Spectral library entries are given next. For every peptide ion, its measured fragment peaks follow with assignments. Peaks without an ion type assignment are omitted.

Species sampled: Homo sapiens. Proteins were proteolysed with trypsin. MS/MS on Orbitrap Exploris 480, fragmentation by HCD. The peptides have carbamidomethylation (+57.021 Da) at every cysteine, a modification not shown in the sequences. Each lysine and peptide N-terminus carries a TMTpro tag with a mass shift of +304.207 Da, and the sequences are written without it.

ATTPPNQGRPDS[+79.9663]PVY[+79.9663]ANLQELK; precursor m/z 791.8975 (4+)
```text
451.319/100 "y1"
564.402/68 "y2"
754.891/63 "b12-H3PO4++"
693.445/61 "y3"
578.345/48 "b3"
901.939/44 "b14++"
216.042/40 "imm Y(ph)"
720.380/27 "b11++"
821.503/24 "y4"
402.250/20 "y4-H2O++"
852.953/20 "b14-H3PO4++"
1067.506/20 "y15-NH3++"
614.341/19 "b9++"
560.335/18 "y7++"
1115.994/18 "b17++"
804.476/17 "y4-NH3"
974.466/16 "b15-H3PO4++"
101.071/15 "imm Q"
1067.007/14 "b17-H3PO4++"
1023.454/13 "b15++"
477.298/13 "b2"
258.108/13 "internal QE"
1058.973/13 "b16++"
376.251/12 "b1"
242.150/12 "internal LQ"
136.075/11 "imm Y"
102.055/8 "imm E"
305.214/8 "cleaved tag"
1227.675/8 "b9"
186.087/7 "internal QG"
1027.021/6 "y15-H3PO4++"
1508.771/6 "b12-H3PO4"
675.434/6 "y3-H2O"
803.879/5 "b12++"
197.128/5 "internal PV"
```
ID confidence: near certain

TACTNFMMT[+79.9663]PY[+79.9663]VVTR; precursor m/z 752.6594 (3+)
```text
120.080/100 "imm F"
814.384/60 "y6"
407.697/40 "y6++"
637.329/39 "b3"
853.422/37 "b5 iso1"
477.299/36 "b2"
852.419/36 "b5"
104.053/32 "imm M"
898.424/31 "y7-H3PO4 iso1"
897.421/28 "y7-H3PO4"
1028.462/19 "y8-H3PO4"
406.262/17 "b1"
449.215/16 "y7-H3PO4++"
999.487/14 "b6"
175.119/13 "y1"
717.333/13 "y5"
375.235/12 "y3"
474.303/10 "y4"
276.167/9 "y2"
738.375/8 "b4"
834.407/8 "b5-H2O"
216.042/8 "imm Y(ph)"
216.098/8 "internal TN"
440.157/7 "internal PY[+79.9663]V"
```
ID confidence: near certain